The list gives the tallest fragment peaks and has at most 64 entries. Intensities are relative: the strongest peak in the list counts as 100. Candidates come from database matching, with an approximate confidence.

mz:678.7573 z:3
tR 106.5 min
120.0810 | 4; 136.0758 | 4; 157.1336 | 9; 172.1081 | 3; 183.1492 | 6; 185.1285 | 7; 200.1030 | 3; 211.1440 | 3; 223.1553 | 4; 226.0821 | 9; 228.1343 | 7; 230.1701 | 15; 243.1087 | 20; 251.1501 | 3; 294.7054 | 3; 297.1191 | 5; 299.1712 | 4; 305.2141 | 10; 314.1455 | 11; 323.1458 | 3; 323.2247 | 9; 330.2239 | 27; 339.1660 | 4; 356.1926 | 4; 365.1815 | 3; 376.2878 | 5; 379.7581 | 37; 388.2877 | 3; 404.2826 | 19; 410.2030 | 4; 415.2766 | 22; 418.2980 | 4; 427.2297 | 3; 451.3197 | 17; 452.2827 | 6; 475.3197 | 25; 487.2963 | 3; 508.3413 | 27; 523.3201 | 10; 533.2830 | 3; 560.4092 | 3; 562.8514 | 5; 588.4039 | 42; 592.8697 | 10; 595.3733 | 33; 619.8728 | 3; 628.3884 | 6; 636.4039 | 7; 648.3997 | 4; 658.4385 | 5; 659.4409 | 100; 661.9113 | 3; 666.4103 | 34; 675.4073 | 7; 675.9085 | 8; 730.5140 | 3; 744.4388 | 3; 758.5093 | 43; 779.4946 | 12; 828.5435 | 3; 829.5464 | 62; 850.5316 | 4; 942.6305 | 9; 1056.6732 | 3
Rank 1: (+304.21)-VAIAVAINQAIASGK(+304.21) - firm, 99%
Calculated mass: 2033.2494 Da
Precursor mass error: +0.3 ppm
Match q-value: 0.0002
Source protein: Urocanate hydratase (Uroc1, D3ZIC2)
Organism: Rattus norvegicus
Order not shown by the fragments: none
Labelled peaks:
  659.4409 b4
  829.5464 b6
  758.5093 b5
  588.4039 b3
  666.4103 y4
  595.3733 y3
  508.3413 y2
  475.3197 b2
  243.1087 int. NQ
  404.2826 b1
  451.3197 y1
  779.4946 y5
  314.1455 int. NQA
  305.2141 intact tag
  942.6305 b7
  157.1336 int. AI-CO
  228.1343 int. IN
  185.1285 int. AI
  376.2878 a1
  850.5316 y6
  356.1926 int. INQ
  648.3997 y4-H2O
  299.1712 int. AIN
  427.2297 int. AINQ
  200.1030 int. QA
  730.5140 a5
  560.4092 a3
  1056.6732 b8
  172.1081 int. QA-CO

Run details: The sample derives from Rattus norvegicus. Proteins were digested with trypsin. Run on Q Exactive HF, fragmented with HCD.